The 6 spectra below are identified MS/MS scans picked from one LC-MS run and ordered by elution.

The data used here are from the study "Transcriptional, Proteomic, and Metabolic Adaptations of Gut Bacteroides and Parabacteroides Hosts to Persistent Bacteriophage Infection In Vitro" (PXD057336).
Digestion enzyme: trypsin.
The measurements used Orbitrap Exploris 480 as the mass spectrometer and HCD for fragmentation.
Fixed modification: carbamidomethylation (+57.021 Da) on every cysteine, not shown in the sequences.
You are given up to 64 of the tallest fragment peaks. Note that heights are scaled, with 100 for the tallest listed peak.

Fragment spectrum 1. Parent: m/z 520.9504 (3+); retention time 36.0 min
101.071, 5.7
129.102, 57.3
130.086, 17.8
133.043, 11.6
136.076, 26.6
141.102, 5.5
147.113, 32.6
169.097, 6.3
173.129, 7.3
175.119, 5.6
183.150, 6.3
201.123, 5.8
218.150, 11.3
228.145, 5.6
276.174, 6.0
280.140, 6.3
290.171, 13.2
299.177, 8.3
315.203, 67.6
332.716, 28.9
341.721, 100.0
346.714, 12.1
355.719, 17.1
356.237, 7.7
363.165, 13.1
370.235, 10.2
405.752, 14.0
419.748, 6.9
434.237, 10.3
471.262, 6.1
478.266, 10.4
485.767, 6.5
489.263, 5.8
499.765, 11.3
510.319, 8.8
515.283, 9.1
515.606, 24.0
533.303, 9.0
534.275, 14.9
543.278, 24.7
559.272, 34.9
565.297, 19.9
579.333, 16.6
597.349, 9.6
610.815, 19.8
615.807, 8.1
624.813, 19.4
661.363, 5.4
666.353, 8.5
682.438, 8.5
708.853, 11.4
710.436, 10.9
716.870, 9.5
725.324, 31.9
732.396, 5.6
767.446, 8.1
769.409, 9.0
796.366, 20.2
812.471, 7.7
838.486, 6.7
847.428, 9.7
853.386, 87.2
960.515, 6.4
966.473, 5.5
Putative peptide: KTDAGKIDAQVSTAR (very likely)
Backbone bonds with an ion: 9 of 14
From protein: Uncharacterized protein (DWX27_22935, A0AAQ0LIT7)
Residues: 129-143
Organism: Bacteroides intestinalis
Neutral mass: 1559.829 Da
Ion assignments: 101.07 immonium Q, 175.12 y1, 228.15 y2-H2O, 434.24 y4, 533.30 y5, 661.36 y6, 666.35 y13²⁺, 716.87 y14²⁺, 732.40 y7, 847.43 y8, 960.52 y9

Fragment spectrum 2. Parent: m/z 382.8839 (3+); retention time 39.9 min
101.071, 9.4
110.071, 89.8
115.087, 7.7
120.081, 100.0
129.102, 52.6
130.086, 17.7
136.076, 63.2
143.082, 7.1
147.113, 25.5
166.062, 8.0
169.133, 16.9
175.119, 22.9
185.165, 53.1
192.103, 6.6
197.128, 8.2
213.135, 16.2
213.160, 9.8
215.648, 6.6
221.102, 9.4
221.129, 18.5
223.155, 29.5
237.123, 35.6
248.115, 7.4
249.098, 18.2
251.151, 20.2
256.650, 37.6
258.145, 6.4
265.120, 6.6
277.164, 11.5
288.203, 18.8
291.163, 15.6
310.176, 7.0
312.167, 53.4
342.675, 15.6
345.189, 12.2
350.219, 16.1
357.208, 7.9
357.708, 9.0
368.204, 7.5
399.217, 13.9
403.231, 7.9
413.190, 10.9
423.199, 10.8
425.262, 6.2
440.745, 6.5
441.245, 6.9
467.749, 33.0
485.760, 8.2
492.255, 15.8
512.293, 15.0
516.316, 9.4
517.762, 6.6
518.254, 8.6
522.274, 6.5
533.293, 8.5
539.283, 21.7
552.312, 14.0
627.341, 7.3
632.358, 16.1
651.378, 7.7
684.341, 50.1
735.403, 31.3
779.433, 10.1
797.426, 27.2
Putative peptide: IVHIGDSHIR (near certain)
Backbone bonds with an ion: 8 of 9
Neutral mass: 1145.630 Da
Ion assignments: 110.07 immonium H, 175.12 y1, 185.17 a2, 213.14 y3²⁺, 213.16 b2, 256.65 y4²⁺, 288.20 y2, 312.17 y8³⁺, 342.68 y6²⁺, 345.19 y9³⁺, 350.22 b3, 399.22 y7²⁺, 423.20 int. HIGD, 425.26 y3, 467.75 y8²⁺, 512.29 y4, 684.34 y6, 797.43 y7

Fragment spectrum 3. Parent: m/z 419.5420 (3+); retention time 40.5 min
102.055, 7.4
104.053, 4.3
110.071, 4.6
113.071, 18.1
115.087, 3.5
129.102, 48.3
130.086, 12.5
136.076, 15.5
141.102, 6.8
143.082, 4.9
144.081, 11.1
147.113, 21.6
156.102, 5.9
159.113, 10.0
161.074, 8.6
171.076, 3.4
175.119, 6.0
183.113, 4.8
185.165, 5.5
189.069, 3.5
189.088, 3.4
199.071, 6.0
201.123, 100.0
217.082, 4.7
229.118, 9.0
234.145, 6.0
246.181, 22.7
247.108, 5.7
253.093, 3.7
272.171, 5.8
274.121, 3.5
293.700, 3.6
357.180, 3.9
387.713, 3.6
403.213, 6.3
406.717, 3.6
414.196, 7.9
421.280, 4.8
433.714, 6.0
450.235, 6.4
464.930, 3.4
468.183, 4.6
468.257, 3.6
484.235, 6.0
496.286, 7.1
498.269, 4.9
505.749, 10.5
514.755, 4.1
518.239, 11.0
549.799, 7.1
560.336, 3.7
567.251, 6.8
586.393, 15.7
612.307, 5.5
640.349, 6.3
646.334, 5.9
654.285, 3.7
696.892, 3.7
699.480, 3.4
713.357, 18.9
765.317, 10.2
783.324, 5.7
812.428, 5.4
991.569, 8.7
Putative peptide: DIESVTNHDVK (near certain)
Backbone bonds with an ion: 8 of 10
Neutral mass: 1255.604 Da
Ion assignments: 102.06 immonium E, 110.07 immonium H, 129.10 y1-H2O, 130.09 y1-NH3, 147.11 y1, 201.12 a2, 229.12 b2, 246.18 y2, 357.18 y6²⁺, 406.72 y7²⁺, 450.24 y8²⁺, 468.18 int. TNHD, 498.27 y4, 505.75 y9-H2O²⁺, 514.76 y9²⁺, 612.31 y5, 713.36 y6, 812.43 y7

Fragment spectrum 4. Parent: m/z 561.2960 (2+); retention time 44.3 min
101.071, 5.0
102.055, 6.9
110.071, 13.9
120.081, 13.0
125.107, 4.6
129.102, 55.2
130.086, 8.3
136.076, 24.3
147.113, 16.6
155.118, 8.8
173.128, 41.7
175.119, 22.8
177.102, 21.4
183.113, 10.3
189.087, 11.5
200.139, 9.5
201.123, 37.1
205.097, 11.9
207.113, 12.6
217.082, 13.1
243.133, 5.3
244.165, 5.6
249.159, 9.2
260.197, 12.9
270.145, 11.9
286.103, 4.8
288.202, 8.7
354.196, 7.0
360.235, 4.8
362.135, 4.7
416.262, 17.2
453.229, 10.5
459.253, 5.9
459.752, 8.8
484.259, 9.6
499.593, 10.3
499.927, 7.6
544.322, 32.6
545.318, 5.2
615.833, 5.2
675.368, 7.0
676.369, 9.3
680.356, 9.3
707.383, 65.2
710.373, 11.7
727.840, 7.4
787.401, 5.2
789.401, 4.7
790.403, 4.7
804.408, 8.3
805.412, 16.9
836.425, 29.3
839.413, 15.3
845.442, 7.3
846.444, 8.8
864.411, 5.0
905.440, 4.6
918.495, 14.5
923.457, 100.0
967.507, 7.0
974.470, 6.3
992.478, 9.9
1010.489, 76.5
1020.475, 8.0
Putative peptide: GFLEEGDKVK (very likely)
Backbone bonds with an ion: 4 of 9
From protein: Translation initiation factor IF-3 (infC, A0A6N2RVD3)
Residues: 127-136
Organism: Bacteroides intestinalis
Neutral mass: 1120.577 Da
Ion assignments: 102.06 immonium E, 120.08 immonium F, 129.10 y1-H2O, 130.09 y1-NH3, 147.11 y1, 177.10 a2, 205.10 b2, 459.25 y8²⁺, 675.37 y6, 804.41 y7

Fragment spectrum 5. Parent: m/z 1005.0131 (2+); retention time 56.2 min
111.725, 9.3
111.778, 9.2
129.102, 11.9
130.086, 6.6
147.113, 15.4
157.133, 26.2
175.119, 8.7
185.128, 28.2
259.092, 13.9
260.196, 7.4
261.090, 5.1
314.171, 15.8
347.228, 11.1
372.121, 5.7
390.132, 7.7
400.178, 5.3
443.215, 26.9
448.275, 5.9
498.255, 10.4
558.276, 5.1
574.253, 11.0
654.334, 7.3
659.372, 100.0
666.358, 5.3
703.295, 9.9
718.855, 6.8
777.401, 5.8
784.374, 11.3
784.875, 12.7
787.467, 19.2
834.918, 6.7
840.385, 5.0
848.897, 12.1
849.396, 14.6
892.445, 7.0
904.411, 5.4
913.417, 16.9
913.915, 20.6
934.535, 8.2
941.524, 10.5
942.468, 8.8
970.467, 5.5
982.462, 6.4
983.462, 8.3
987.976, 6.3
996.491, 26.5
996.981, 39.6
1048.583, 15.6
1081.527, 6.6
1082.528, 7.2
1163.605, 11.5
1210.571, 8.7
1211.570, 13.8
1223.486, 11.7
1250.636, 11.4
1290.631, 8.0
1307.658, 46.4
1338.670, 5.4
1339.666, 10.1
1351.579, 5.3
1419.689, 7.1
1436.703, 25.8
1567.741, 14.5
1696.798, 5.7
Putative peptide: ILDDTLKEVNSDYEAKR (very likely)
Backbone bonds with an ion: 7 of 16
Neutral mass: 2008.012 Da
Ion assignments: 175.12 y1, 558.28 b5, 666.36 y5, 982.46 y8, 996.49 precursor-NH3²⁺, 1081.53 y9, 1082.53 y9 isotope, 1210.57 y10, 1338.67 y11

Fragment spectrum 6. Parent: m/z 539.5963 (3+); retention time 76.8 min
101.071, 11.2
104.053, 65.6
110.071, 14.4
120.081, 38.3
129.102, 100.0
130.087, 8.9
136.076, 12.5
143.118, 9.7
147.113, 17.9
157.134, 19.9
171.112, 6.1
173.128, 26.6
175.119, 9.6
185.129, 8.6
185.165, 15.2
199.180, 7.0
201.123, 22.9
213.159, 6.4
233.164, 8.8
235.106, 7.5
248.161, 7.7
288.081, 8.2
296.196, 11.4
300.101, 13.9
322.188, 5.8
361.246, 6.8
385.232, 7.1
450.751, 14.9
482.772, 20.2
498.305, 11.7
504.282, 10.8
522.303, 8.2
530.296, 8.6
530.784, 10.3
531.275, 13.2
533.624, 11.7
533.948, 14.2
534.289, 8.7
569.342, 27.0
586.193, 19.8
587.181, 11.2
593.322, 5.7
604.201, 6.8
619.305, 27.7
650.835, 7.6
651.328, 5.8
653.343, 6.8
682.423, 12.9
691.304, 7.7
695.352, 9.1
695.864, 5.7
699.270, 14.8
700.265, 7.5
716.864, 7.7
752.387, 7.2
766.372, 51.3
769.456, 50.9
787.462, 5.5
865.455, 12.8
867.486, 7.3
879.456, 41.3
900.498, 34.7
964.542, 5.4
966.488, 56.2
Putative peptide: QGMDDGIMSIAHLTK (near certain)
Backbone bonds with an ion: 11 of 14
Neutral mass: 1615.767 Da
Ion assignments: 101.07 a1, 104.05 immonium M, 110.07 immonium H, 129.10 y1-H2O, 130.09 y1-NH3, 147.11 y1, 248.16 y2, 288.08 int. DDG, 300.10 b3-NH3, 322.19 int. IAH, 361.25 y3, 385.23 y7²⁺, 450.75 y8²⁺, 498.31 y4, 569.34 y5, 586.19 b6-H2O, 587.18 b6-NH3, 593.32 y11²⁺, 604.20 b6, 650.84 y12²⁺, 682.42 y6, 699.27 b7-H2O, 700.27 b7-NH3, 769.46 y7, 900.50 y8
Probable second peptide in the scan: ISLFDESIR, 2+, precursor 540.29. Ions: 175.12 y1, 201.12 b2, 504.28 y4, 619.31 y5, 766.37 y6, 879.46 y7, 966.49 y8